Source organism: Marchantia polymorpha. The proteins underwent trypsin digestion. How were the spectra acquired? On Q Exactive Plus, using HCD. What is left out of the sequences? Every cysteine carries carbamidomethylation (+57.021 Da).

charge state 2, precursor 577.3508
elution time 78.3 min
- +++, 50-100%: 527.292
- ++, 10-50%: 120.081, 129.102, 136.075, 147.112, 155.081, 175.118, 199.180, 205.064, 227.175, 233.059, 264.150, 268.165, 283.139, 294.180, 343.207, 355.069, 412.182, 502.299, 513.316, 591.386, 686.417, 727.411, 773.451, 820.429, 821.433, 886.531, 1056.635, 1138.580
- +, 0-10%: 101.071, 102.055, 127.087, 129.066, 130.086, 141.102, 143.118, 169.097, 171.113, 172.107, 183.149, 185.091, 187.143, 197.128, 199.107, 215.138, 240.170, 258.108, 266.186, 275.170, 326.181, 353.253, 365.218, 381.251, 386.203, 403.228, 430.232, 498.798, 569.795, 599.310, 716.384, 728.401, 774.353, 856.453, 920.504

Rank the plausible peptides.
PGLLSAIVQQK
Probability correct: 0.99

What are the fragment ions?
[(155.08, "b2"), (268.17, "b3"), (773.45, "y7"), (886.53, "y8"), (147.11, "y1"), (129.10, "y1-18"), (502.30, "y4"), (1056.64, "y10"), (686.42, "y6"), (127.09, "a2"), (101.07, "immonium Q"), (130.09, "y1-17"), (386.20, "y3-17"), (353.25, "a4"), (381.25, "b4"), (240.17, "a3"), (403.23, "y3"), (275.17, "y2")]

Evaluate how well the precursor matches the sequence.
The mass error is +0.3 ppm, as the calculated m/z is 577.3506.

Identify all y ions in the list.
y1, y2, y3, y4, y6, y7, y8 and y10.

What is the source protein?
ATP synthase subunit alpha, mitochondrial (ATPA, P26854), residues 476 to 486.

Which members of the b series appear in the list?
b2, b3 and b4.